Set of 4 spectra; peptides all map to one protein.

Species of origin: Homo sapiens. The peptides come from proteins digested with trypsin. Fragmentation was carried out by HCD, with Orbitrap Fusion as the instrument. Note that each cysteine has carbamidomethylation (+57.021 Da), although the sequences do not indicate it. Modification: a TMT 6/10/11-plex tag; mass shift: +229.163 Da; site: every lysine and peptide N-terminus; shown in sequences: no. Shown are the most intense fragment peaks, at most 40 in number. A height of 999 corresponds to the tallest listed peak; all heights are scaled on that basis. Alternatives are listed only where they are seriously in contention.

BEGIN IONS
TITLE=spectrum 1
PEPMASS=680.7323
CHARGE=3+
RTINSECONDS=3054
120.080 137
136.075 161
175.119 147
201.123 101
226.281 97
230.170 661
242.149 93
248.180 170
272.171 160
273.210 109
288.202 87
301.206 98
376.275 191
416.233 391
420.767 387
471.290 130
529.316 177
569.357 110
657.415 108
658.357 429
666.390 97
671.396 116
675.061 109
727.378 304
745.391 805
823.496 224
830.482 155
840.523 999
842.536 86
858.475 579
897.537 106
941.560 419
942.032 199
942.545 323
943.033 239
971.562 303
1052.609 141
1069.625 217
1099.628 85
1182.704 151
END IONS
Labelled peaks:
y1 +R: 175.119
y2 +P: 272.171
y6: 840.523
y6++: 420.767
y7 +T: 941.560
y7++: 471.290
y8 +Q: 1069.625
y9 +L: 1182.704
b1 +A: 301.206
b2 +D: 416.233
b3 +L: 529.316
b4 +E: 658.357
b5 +S: 745.391
b6 +L: 858.475
b7 +L: 971.562
b8 +Q: 1099.628
y6-NH3: 823.496
y8-NH3: 1052.609
b5-H2O: 727.378
a1: 273.210
a6: 830.482
prec-NH3+++: 675.061
SL internal: 201.123
LQ internal: 242.149
PGGK internal: 569.357
cleaved tag: 230.170
Ranking:
* ADLESLLQTPGGKPR [near certain]

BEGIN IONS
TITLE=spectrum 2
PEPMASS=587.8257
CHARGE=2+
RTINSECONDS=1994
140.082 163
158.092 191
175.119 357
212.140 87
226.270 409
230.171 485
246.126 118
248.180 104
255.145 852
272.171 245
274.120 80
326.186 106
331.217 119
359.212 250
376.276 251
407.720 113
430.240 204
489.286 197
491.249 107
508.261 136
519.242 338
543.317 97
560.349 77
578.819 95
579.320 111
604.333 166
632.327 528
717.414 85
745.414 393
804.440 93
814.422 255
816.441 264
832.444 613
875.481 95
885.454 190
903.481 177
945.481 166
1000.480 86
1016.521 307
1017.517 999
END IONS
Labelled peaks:
y1 +R: 175.119
y2 +P: 272.171
y4 +SA: 430.240
y7 +CLL: 816.441
b1 +E: 359.212
b2 +C: 519.242
b3 +L: 632.327
b4 +L: 745.414
b5 +S: 832.444
b6 +A: 903.481
y1-NH3: 158.092
y2-NH3: 255.145
y3-NH3: 326.186
a1: 331.217
a2: 491.249
a3: 604.333
a4: 717.414
a6: 875.481
prec-H2O++: 578.819
CL-CO internal: 246.126
CL internal: 274.120
cleaved tag: 230.171
prec-H2O++ isotope: 579.320
Ranking:
* ECLLSAPR [near certain]

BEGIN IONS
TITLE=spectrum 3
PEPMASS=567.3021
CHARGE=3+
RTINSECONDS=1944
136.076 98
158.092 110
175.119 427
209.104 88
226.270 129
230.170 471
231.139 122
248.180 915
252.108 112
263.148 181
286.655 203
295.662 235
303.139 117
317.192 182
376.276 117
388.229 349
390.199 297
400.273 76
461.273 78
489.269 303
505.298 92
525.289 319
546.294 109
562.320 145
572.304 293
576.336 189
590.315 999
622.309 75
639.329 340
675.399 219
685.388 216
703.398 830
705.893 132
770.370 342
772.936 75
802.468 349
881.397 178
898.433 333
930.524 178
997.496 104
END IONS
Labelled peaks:
y1 +R: 175.119
y3 +AA: 317.192
y4 +A: 388.229
y5 +H: 525.289
y5++: 263.148
y6 +N: 639.329
y7 +M: 770.370
y8 +Q: 898.433
y9 +V: 997.496
b1 +C: 390.199
b2 +V: 489.269
b3 +T: 590.315
b4 +L: 703.398
b5 +V: 802.468
b6 +Q: 930.524
y1-NH3: 158.092
y6-NH3: 622.309
y8-NH3: 881.397
b3-H2O: 572.304
b4-H2O: 685.388
a2: 461.273
a3: 562.320
HA internal: 209.104
NH internal: 252.108
cleaved tag: 230.170
Ranking:
* CVTLVQMNHAAAR [near certain]

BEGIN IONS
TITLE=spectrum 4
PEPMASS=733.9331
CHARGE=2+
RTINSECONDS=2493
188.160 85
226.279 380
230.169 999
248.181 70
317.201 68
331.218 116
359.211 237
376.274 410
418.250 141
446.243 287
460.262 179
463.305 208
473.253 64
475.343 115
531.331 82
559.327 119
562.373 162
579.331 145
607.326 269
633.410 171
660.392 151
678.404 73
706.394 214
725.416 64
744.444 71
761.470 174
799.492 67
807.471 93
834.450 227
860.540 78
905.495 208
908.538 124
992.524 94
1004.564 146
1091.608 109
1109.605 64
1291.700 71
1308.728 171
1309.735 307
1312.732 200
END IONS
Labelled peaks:
y1 +K: 376.274
y2 +S: 463.305
y3 +V: 562.373
y4 +A: 633.410
y5 +Q: 761.470
y6 +V: 860.540
b1 +E: 359.211
b2 +T: 460.262
b3 +F: 607.326
b4 +V: 706.394
b5 +Q: 834.450
b6 +A: 905.495
b7 +V: 1004.564
y5-NH3: 744.444
a1: 331.218
a3: 579.331
a4: 678.404
prec-NH3++: 725.416
cleaved tag: 230.169
Ranking:
* ETFVQAVSK [near certain]

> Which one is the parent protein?
Condensin-2 complex subunit G2 (NCAPG2, Q86XI2).

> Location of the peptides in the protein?
ETFVQAVSK (5-13), CVTLVQMNHAAAR (540-552), ECLLSAPR (775-782), ADLESLLQTPGGKPR (797-811).

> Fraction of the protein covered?
Coverage 4% (45/1143 residues).